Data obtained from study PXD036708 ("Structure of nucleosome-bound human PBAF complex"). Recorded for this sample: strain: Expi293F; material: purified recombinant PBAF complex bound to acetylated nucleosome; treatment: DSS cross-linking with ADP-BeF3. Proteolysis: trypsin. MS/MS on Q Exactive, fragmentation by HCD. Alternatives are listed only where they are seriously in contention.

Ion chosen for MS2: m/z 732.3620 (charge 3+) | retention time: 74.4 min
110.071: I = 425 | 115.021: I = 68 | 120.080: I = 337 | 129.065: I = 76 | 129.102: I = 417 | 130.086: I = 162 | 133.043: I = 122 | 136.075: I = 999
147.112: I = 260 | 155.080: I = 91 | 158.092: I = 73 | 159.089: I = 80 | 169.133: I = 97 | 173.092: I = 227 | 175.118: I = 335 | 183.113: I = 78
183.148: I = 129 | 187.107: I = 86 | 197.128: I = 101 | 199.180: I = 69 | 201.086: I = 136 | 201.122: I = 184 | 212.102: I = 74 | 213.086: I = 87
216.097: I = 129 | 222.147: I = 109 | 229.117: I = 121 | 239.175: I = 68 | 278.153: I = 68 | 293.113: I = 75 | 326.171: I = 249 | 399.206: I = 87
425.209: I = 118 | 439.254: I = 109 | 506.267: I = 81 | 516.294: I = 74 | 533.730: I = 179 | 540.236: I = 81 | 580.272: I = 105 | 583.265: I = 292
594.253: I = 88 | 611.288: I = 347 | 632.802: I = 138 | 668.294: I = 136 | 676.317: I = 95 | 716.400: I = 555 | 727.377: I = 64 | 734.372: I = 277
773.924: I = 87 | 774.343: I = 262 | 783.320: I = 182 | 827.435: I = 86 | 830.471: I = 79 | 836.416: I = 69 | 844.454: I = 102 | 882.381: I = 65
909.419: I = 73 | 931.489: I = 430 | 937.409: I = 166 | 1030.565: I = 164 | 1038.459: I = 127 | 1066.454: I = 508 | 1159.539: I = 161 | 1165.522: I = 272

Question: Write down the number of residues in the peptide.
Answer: 18 amino acid residues.

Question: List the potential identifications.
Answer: RNQPDYYEVVSQPIDLMK
Conf.: near certain

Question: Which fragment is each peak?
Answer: 129.102 y1-H2O, 130.086 y1-NH3, 136.075 imm Y, 147.112 y1, 187.107 internal VS, 201.122 internal EV-CO, 213.086 internal PD, 216.097 internal SQ, 229.117 internal EV, 278.153 y2, 293.113 internal YE, 326.171 internal PID, 399.206 b3, 439.254 internal PIDL, 506.267 y4, 533.730 b8 2+, 583.265 b9 2+, 594.253 b5-NH3, 611.288 b5, 632.802 b10 2+, 676.317 b11 2+, 716.400 y6, 774.343 b6, 827.435 y7-NH3, 836.416 b14-H2O 2+, 844.454 y7, 909.419 a7, 931.489 y8, 937.409 b7, 1030.565 y9, 1038.459 a8, 1066.454 b8, 1165.522 b9

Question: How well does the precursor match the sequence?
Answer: Using the theoretical m/z of 732.3649, one obtains an error of -4.0 ppm.

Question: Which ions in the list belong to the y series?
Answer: y1, y2, y4, y6, y7, y8 and y9.

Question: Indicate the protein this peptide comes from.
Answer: Protein polybromo-1 (PBRM1, Q86U86), residues 79 to 96.

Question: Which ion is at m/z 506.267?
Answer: You are looking at y4 at m/z 506.267, which corresponds to the last 4 residues (DLMK), charge 1+.